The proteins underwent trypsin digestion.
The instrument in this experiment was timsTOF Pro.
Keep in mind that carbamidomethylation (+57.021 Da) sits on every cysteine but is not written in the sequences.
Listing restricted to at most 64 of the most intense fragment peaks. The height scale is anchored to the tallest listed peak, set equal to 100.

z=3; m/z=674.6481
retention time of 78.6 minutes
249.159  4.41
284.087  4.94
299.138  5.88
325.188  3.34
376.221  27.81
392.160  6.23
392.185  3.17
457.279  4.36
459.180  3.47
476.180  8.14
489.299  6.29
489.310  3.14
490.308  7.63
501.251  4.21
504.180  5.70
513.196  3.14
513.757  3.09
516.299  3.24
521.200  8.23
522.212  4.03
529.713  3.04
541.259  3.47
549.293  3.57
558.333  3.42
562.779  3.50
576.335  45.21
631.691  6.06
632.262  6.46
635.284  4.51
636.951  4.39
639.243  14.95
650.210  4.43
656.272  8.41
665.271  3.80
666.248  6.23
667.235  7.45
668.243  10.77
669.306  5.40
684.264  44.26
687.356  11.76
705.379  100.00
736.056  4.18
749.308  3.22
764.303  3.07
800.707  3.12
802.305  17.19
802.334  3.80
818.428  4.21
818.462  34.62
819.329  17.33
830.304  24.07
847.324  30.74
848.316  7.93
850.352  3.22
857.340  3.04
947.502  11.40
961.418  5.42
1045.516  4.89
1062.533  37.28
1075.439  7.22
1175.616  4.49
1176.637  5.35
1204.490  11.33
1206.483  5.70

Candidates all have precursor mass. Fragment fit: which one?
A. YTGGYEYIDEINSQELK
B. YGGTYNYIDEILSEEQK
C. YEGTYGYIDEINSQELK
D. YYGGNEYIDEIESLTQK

D fits best. Matches (b and y ions) = 0 for A, 2 for B, 0 for C and 12 for D.

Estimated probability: 99%
Peak identities: 376.221 [y3] | 489.299 [y4] | 576.335 [y5] | 705.379 [y6] | 818.462 [y7] | 947.502 [y8] | 1062.533 [y9] | 1175.616 [y10] | 684.264 [b6] | 847.324 [b7] | 1075.439 [b9] | 1204.490 [b10] | 1045.516 [y9-NH3] | 666.248 [b6-H2O] | 667.235 [b6-NH3] | 830.304 [b7-NH3] | 299.138 [a2] | 656.272 [a6] | 819.329 [a7] | 392.160 [internal YGGN] | 392.185 [internal YID]